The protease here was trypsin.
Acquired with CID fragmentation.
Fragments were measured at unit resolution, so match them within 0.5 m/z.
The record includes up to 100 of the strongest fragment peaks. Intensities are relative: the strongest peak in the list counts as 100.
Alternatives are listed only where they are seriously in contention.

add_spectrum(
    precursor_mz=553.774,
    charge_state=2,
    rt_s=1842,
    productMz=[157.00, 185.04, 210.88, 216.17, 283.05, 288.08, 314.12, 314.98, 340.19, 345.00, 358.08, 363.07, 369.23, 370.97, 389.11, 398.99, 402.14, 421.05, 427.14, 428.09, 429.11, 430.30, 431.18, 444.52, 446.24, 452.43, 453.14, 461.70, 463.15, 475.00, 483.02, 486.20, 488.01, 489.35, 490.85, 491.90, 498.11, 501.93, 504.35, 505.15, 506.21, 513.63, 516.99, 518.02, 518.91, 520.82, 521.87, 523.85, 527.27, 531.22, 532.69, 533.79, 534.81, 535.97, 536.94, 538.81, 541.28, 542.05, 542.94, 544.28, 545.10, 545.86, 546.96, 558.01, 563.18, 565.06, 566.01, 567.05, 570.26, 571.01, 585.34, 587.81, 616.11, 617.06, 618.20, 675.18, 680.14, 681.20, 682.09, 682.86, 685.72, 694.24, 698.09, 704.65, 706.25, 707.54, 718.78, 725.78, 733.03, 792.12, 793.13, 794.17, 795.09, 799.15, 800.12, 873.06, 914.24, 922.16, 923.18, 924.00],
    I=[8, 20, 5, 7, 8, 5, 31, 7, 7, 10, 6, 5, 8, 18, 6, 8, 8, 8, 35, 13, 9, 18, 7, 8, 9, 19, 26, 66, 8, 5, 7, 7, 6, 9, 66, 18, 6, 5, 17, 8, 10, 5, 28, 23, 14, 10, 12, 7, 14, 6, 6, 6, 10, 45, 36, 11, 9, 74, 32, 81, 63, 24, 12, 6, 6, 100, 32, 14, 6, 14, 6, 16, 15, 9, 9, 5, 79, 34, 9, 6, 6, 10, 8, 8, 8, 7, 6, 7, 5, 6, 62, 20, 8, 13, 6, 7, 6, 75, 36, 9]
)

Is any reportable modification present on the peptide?
Yes, as follows: oxidation on M8.

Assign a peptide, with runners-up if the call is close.
AIELDPSM(ox)SK 95%

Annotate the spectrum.
565.06 y5; 544.28 precursor-H2O^2; 680.14 y6; 922.16 y8; 542.05 b5; 461.70 y8^2; 793.13 y7; 923.18 y8 13C; 427.14 b4; 681.20 y6 13C; 566.01 y5 13C; 542.94 b5 13C; 314.12 b3; 185.04 b2; 794.17 y7 13C; 428.09 b4 13C; 398.99 a4; 157.00 a2; 363.07 y3-H2O

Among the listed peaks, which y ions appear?
y5, y6, y7 and y8.

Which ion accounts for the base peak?
The peak at m/z 565.06 comes from y5, that is, the last 5 residues (PSMSK), charge 1+.

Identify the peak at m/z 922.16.
Peak m/z 922.16 -> y8: the last 8 residues (ELDPSMSK), charge 1+.

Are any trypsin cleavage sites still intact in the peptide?
None were missed.